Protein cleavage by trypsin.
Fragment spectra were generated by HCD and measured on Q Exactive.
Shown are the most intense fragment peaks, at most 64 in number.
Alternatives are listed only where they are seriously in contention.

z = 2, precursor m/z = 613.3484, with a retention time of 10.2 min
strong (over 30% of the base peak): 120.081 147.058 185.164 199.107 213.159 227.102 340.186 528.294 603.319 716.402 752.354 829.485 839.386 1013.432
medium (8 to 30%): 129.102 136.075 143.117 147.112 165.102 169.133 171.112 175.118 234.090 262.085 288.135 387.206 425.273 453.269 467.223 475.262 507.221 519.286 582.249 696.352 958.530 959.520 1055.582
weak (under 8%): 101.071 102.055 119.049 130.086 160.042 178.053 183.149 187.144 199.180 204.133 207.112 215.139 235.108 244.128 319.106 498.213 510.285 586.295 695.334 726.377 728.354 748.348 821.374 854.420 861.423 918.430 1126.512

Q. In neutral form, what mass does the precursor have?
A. Evaluating 2 × (m/z − 1.00728) gives 1224.682 Da.

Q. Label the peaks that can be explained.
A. imm(Q) (101.07) | imm(E) (102.06) | a2 (143.12) | b2 (171.11) | y1 (175.12) | int. PEL (340.19) | int. PELI (453.27) | y4 (475.26) | b5 (510.29) | y9-H2O²⁺ (519.29) | y9²⁺ (528.29) | y5-NH3 (586.30) | y5 (603.32) | y6 (716.40) | y7 (829.49) | y8 (958.53) | y9 (1055.58)

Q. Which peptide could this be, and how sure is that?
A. VAPELIQSNVR, probability 99%

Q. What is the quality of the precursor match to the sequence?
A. The calculated value is m/z 613.3486, and the resulting error is -0.3 ppm.